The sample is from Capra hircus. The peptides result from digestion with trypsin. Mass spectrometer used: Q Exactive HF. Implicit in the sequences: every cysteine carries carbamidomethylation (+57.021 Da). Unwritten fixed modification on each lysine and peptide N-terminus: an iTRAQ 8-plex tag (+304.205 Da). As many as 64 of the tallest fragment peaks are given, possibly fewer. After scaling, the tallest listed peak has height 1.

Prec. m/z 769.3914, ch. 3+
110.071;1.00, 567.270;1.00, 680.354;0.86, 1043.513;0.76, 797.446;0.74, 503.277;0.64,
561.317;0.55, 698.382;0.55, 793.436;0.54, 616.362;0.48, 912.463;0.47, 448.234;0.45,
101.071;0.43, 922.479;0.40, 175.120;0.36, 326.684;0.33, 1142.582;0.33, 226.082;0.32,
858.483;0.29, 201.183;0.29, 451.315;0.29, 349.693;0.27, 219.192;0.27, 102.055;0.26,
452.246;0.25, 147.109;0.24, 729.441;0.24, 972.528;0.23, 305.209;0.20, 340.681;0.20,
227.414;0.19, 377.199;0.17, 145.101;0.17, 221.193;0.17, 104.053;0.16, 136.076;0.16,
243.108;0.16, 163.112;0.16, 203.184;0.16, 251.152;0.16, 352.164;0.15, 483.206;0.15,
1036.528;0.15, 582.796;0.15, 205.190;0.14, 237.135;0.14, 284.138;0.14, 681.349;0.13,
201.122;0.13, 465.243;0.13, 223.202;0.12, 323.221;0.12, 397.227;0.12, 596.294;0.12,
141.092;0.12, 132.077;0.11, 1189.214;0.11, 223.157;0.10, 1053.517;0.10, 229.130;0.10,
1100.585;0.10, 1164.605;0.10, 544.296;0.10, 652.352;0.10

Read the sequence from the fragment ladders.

A neutral mass of 2305.152 Da follows from the precursor at m/z 769.3914 with charge 3+.

The y ladder begins at 19.018 (water plus a proton) and is read from the C-terminus:
y1 175.120: +156.102 = R
y3 377.199: +202.079 = tentatively A + M, or T + T, order unknown
y4 448.234: +71.035 = A
y5 561.317: +113.083 = L/I
y6 698.382: +137.065 = H
y7 797.446: +99.064 = V
y8 912.463: +115.017 = D
y9 1043.513: +131.050 = M
y10 1142.582: +99.069 = V
Mass difference, last y ion to MH+: 1163.58 = a stretch that the mass alone does not identify

In the b series, reading runs from the N-terminus and begins at a proton (1.007):
b1 452.246: +451.239 = M(+15.99) with the terminal +304.21
b2 567.270: +115.024 = D
b3 680.354: +113.084 = L/I
b4 793.436: +113.082 = L/I
b5 922.479: +129.043 = E
b6 1036.528: +114.049 = N
b7 1164.605: +128.077 = Q

These singly charged ions give only part of the sequence: M(+15.99)DLLENQVMDVHLA(202.079 Da)R. L = Leu or Ile.

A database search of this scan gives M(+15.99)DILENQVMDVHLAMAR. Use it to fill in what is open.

Gap 202.079 -> MA (202.078)
The whole peptide comes to 2305.154 Da, against 2305.152 measured.

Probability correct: 99%
Assigned peaks: 101.071 immonium Q; 102.055 immonium E; 104.053 immonium M; 110.071 immonium H; 175.120 y1; 223.157 int. HL-CO; 229.130 y2-NH3; 237.135 int. VH; 243.108 int. NQ; 251.152 int. HL; 349.693 y6²⁺; 352.164 int. DVH; 377.199 y3; 448.234 y4; 452.246 b1; 465.243 int. DVHL; 483.206 int. MDVH; 503.277 b2-CH4SO; 544.296 y5-NH3; 561.317 y5; 567.270 b2; 616.362 b3-CH4SO; 652.352 a3; 680.354 b3; 681.349 y6-NH3; 698.382 y6; 729.441 b4-CH4SO; 793.436 b4; 797.446 y7; 858.483 b5-CH4SO; 912.463 y8; 922.479 b5; 972.528 b6-CH4SO; 1036.528 b6; 1043.513 y9; 1100.585 b7-CH4SO; 1142.582 y10; 1164.605 b7